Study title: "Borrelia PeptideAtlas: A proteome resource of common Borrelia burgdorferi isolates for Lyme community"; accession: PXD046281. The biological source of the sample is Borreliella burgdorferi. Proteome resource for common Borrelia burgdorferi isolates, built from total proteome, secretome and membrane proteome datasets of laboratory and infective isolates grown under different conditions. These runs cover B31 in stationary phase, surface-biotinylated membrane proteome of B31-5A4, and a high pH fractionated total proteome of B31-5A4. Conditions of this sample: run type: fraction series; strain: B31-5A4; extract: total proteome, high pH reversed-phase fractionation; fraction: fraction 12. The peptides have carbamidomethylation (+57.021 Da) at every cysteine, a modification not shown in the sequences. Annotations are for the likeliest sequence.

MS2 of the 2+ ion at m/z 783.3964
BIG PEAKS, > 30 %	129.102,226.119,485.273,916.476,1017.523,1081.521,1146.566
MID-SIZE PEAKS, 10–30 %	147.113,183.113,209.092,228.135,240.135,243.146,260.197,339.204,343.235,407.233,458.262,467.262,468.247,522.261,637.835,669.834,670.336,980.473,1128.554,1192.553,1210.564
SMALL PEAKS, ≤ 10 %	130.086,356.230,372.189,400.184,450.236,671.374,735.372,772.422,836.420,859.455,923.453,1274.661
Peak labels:
- 147.11: y1 +K
- 260.20: y2 +L
- 407.23: y3 +M[Oxidation]
- 522.26: y4 +D
- 735.37: y6 +NV
- 836.42: y7 +T
- 923.45: y8 +S
- 980.47: y9 +G
- 1081.52: y10 +T
- 1210.56: y11 +E
- 669.83: y12²⁺ +K
- 228.14: b2 +LN
- 356.23: b3 +K
- 485.27: b4 +E
- 129.10: y1-H2O
- 130.09: y1-NH3
- 343.24: y3-CH4SO
- 458.26: y4-CH4SO
- 671.37: y6-CH4SO
- 772.42: y7-CH4SO
- 859.46: y8-CH4SO
- 916.48: y9-CH4SO
- 1017.52: y10-CH4SO
- 1146.57: y11-CH4SO
- 1192.55: y11-H2O
- 1274.66: y12-CH4SO
- 637.84: y12-CH4SO²⁺
- 339.20: b3-NH3
- 467.26: b4-H2O
- 468.25: b4-NH3
- 243.15: internal NK
- 372.19: internal NKE
- 670.34: y12²⁺ M+1
What it could be:
1. LNKETGSTNVDM[Oxidation]LK, firm
Mods: oxidation on M12
Calculated mass: 1564.7767 Da
Error: +1.0 ppm
Share of listed intensity explained: 87%
Cleavages seen: 11 of 13
Stretches of unproven order: L1-N2, N9-V10